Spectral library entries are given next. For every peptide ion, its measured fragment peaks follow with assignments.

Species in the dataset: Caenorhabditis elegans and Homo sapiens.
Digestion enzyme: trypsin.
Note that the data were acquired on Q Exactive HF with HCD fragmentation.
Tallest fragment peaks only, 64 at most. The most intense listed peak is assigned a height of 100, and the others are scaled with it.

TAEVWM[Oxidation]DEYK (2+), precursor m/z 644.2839
101.072 15
102.056 16 imm. E
110.072 32
120.081 23
127.087 5
129.066 4
129.102 24 y1-H2O
130.065 6
130.087 15 y1-NH3
136.076 21 imm. Y
141.102 5
145.097 99 a2
147.113 27 y1
155.081 5 b2-H2O
159.077 5
159.092 19 imm. W
169.097 6
173.075 5
173.092 100 b2
173.128 8
175.119 20
183.112 12
183.149 15
187.108 9
197.129 5
199.106 4
200.139 4
201.088 16 internal AE
201.123 23 internal EV-CO
211.108 5 internal EV-H2O
211.144 7
215.139 5
226.119 5
228.134 5
229.117 11 internal EV
240.134 5
253.095 6
272.169 4
284.125 5 b3-H2O
288.201 4
290.145 4
302.135 46 b3
310.177 15 y2
315.204 4
392.111 5 internal M[Oxidation]DE
421.209 5 y3-H2O
439.218 4 y3
444.186 6 y6 2+
449.147 4 internal WM[Oxidation]D
505.262 5
554.246 11 y4
578.190 5 internal WM[Oxidation]DE
618.350 5
635.319 4
637.285 7 y5-CH4SO
701.287 12 y5
748.339 4
823.363 22 y6-CH4SO
887.361 28 y6
922.434 14 y7-CH4SO
934.400 6
986.431 12 y7
1051.481 11 y8-CH4SO
1115.487 10
Probability correct: 99%